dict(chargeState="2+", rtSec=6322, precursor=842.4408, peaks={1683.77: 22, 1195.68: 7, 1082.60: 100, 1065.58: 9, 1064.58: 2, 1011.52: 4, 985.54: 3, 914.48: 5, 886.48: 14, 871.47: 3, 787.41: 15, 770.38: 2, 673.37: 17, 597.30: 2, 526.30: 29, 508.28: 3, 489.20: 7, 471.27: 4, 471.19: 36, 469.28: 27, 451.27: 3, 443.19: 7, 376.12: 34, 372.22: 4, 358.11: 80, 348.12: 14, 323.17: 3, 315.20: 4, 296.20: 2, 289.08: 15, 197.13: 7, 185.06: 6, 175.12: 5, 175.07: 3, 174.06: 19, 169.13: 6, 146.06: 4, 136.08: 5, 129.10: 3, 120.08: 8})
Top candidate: [+42.0106]-MDSLIPVVNFGPGPAK
Match confidence: confident
Mods: acetylation on the N-terminus
Elemental formula: C77H122N18O22S
Monoisotopic mass: 1682.8702 Da
Precursor mass error: -1.9 ppm
Explained intensity: 87%
Bonds covered: 13 of 15
Observed mass: 1682.867 Da
Identified fragments: 120.08 immonium F; 129.10 y1-18; 146.06 a1; 169.13 internal PV-28; 174.06 b1; 197.13 internal PV; 289.08 b2; 296.20 internal PVV; 315.20 y3; 323.17 internal PGPA; 348.12 a3; 358.11 b3-18; 372.22 y4; 376.12 b3; 469.28 y5; 471.19 b4-18; 489.20 b4; 526.30 y6; 673.37 y7; 770.38 y8-17; 787.41 y8; 886.48 y9; 985.54 y10; 1011.52 b9; 1065.58 y11-17; 1082.60 y11; 1195.68 y12

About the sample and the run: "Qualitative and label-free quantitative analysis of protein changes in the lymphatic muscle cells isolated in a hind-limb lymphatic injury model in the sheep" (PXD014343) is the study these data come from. The sample was prepared from Ovis aries. In a sheep model of lymphatic injury, one of two parallel hind-limb lymphatic collecting vessels was ligated while the contralateral limb served as internal control. Lymphatic muscle cells were grown out from remodeled and control vessels, pooled by leg of origin across three sheep, and compared by label-free bottom-up proteomics to assess mitochondrial dysfunction and oxidative stress. Experimental condition: material: primary lymphatic muscle cells (cultured); medium: DMEM high glucose with 10% fetal bovine serum; pooling: cells pooled from three sheep by leg of origin. Proteolysis was carried out with trypsin. Data acquired on Q Exactive.